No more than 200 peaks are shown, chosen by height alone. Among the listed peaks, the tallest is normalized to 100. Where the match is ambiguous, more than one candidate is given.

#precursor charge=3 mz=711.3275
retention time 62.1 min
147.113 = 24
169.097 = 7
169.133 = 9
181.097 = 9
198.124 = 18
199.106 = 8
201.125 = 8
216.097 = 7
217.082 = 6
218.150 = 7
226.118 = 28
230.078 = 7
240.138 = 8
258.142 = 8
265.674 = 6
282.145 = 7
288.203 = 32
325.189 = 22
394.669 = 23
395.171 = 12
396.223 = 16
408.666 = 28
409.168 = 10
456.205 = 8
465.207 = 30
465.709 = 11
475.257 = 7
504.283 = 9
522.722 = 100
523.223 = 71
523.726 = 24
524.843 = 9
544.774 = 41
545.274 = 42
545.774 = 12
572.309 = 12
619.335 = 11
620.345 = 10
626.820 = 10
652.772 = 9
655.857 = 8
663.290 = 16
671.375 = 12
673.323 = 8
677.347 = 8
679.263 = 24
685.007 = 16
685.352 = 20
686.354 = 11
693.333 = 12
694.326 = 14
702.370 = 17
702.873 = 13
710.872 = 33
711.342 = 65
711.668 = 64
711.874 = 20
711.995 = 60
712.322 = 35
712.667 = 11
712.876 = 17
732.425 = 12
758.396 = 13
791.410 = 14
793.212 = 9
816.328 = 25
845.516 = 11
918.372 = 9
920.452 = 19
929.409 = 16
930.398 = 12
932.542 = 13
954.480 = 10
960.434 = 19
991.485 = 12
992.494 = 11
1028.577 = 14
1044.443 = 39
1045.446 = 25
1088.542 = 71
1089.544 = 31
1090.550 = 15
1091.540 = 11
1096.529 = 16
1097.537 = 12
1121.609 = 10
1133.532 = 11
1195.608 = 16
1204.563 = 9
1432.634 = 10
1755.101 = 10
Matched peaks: y1 = 147.113; y6 = 791.410; y7 = 920.452; y8 = 991.485; y9 = 1088.542; y9(2+) = 544.774; b5 = 679.263; b6 = 816.328; b6(2+) = 408.666; b7 = 929.409; b7(2+) = 465.207; b8 = 1044.443; b8(2+) = 522.722; y2-18 = 258.142; b7-18(2+) = 456.205; a2 = 217.082; internal-PA = 169.097; b6(2+) isotope = 409.168; b7(2+) isotope = 465.709; b8(2+) isotope = 523.223; b8(2+) 2nd isotope = 523.726; y9(2+) isotope = 545.274; y9(2+) 2nd isotope = 545.774; y8 isotope = 992.494; b8 isotope = 1045.446; y9 isotope = 1089.544; y9 2nd isotope = 1090.550
Rank 1: DERYDHLDPAEMERVEK [high]
Calculated mass: 2130.9640 Da
Share of listed intensity explained: 42%
Source protein: Heat shock 70 kDa protein 4L (Hspa4l, P48722)
Organism: Mus musculus

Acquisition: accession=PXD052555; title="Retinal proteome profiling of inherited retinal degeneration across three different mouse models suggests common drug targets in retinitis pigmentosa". The sample was prepared from Mus musculus. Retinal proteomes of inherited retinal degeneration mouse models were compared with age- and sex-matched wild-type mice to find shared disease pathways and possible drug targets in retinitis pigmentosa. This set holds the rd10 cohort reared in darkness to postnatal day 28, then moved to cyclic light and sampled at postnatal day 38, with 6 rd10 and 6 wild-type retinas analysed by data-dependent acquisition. Experimental condition: material: retina; genotype: wild type; health: healthy; time: postnatal day 38; setting: dark rearing to postnatal day 28, then cyclic light rearing for 9 days; sex: female. Digestion protease: trypsin. The peptide ions were fragmented by HCD; the mass spectrometer was Q Exactive.